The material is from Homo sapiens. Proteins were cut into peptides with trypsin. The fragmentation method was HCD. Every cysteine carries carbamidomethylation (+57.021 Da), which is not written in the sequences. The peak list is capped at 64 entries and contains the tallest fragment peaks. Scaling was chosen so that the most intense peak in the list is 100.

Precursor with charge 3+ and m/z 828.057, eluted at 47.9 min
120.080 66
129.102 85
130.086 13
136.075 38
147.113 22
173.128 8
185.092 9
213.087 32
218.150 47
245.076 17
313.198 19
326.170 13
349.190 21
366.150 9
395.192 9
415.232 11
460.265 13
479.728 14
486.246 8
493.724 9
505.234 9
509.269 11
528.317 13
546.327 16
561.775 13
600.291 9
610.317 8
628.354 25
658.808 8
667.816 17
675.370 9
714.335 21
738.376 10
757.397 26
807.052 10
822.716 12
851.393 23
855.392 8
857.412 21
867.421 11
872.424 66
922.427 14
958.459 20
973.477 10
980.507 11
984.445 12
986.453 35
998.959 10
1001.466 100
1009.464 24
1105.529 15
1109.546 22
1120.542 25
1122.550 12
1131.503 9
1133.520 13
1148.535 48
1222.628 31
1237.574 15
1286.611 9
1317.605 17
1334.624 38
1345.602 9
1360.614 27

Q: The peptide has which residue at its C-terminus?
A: K, lysine.

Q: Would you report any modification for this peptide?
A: Modified: yes (carbamylation on the N-terminus).

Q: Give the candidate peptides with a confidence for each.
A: [Carbamyl]-LRFPAEDEFPDLSAHNNHMAK, near certain

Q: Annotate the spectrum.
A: b8 = 1001.466 | a1 = 129.102 | F immonium = 120.080 | b7 = 872.424 | b9 = 1148.535 | y2 = 218.150 | y12 = 1334.624 | int PD = 213.087 | b11 = 1360.614 | b6 = 757.397 | a9 = 1120.542 | b5 = 628.354 | y9 = 1009.464 | y7 = 851.393 | y1 = 147.113 | y6 = 714.335 | y3 = 349.190 | b2 = 313.198 | y12++ = 667.816 | int ED = 245.076 | y12-NH3 = 1317.605 | y10-NH3 = 1105.529 | y11 = 1237.574 | y8 = 922.427 | int PDL = 326.170 | y1-NH3 = 130.086 | y10++ = 561.775 | b3 = 460.265 | b8-NH3 = 984.445 | y10 = 1122.550 | a8 = 973.477 | b17++ = 998.959 | y5 = 600.291 | y9++ = 505.234 | b9-NH3 = 1131.503 | int PD-CO = 185.092 | int HNN = 366.150 | y4 = 486.246 | y12-H2O++ = 658.808 | b7-NH3 = 855.392

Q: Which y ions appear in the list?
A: y1, y2, y3, y4, y5, y6, y7, y8, y9, y10, y11 and y12.